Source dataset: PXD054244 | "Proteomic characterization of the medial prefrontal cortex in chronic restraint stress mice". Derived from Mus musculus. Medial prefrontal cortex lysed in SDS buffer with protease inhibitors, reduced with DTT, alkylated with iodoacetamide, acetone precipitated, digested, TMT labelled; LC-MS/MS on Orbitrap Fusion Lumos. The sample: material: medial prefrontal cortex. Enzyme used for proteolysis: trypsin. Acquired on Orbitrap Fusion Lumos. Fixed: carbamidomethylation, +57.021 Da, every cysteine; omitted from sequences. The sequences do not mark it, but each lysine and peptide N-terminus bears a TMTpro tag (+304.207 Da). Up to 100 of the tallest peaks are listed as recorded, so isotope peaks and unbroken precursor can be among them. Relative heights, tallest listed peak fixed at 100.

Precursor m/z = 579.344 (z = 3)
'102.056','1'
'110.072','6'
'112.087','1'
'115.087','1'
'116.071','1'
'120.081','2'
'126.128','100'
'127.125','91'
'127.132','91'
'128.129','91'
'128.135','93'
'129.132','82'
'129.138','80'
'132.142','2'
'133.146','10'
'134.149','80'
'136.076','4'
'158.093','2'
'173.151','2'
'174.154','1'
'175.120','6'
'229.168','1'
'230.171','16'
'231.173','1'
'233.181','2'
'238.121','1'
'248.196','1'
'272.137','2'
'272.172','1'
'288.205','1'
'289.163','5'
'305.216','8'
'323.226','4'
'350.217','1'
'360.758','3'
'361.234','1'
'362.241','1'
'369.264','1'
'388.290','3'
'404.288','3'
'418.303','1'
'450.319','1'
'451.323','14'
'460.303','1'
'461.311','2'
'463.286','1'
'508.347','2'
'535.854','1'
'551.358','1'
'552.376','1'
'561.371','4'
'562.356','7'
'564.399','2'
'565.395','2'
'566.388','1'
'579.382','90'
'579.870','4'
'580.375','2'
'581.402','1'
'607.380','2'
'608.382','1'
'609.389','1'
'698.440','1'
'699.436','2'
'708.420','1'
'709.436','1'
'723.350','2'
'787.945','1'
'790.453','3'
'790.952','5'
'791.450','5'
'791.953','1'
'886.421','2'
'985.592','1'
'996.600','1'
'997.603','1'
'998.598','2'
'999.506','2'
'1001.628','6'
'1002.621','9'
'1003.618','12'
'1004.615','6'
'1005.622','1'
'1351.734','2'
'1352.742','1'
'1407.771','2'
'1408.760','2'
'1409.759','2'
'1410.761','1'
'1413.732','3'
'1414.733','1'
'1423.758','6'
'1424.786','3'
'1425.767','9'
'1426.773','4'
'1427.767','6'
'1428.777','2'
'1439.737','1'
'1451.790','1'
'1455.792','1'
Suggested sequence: KLYGFTENR
Assignment confidence: strong
Alternatives: none
Molecular formula: C67[13C]14H128N16[15N]4O21 | Cleavages seen: 6 of 8 | Species: Mus musculus | Measured neutral mass: 1735.010 Da | Order not shown by the fragments: F5-E7
Peak labels:
175.12	y1
289.16	y2
723.35	y6
886.42	y7
999.51	y8
369.26	b1^2
535.85	b4^2
158.09	y1-NH3
272.14	y2-NH3
102.06	immonium E
112.09	immonium R-NH3
120.08	immonium F
136.08	immonium Y
305.22	cleaved tag
126.13	reporter ion
127.13	reporter ion
127.13	reporter ion
128.13	reporter ion
128.14	reporter ion
129.13	reporter ion
129.14	reporter ion
132.14	reporter ion
133.15	reporter ion
134.15	reporter ion